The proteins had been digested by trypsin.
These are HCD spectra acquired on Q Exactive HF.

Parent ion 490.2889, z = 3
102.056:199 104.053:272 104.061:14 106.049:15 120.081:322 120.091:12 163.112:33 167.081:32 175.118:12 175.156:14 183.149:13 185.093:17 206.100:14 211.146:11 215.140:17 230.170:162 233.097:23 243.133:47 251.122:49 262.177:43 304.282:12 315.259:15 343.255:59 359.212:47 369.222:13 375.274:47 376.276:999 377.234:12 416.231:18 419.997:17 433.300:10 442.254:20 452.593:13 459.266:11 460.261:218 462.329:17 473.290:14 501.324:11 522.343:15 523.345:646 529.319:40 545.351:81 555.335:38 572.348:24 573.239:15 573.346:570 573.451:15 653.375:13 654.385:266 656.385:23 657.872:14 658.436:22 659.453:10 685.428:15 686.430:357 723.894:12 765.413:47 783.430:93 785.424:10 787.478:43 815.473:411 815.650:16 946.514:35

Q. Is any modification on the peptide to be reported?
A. Yes, list a TMT 6/10/11-plex tag on the N-terminus and a TMT 6/10/11-plex tag on K8.

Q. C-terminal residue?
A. K = lysine.

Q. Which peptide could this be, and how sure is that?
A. [TMT6plex]-ETLLEMFK[TMT6plex]
Estimated confidence: secure

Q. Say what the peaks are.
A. {"E immonium": 102.056, "M immonium": 104.053, "F immonium": 120.081, "int(TL)": 215.140, "intact tag": 230.170, "int(LE)": 243.133, "y(2)(2+)": 262.177, "b(1)": 359.212, "y(1)": 376.276, "b(2)-H2O": 442.254, "b(2)": 460.261, "y(2)": 523.345, "a(3)": 545.351, "b(3)-H2O": 555.335, "b(3)": 573.346, "y(3)": 654.385, "a(4)": 658.436, "b(4)": 686.430, "y(4)-H2O": 765.413, "y(4)": 783.430, "a(5)": 787.478, "b(5)": 815.473, "b(6)": 946.514}

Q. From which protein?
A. Threonine--tRNA ligase 1, cytoplasmic (Tars1, Q5XHY5), residues 196 to 203.

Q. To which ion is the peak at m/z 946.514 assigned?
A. m/z 946.514 is assigned as b(6), that is, the first 6 residues (ETLLEM), charge 1+.

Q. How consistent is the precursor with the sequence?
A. m/z (calc) = 490.2877; error = +2.4 ppm.

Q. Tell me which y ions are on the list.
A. y1, y2, y3 and y4.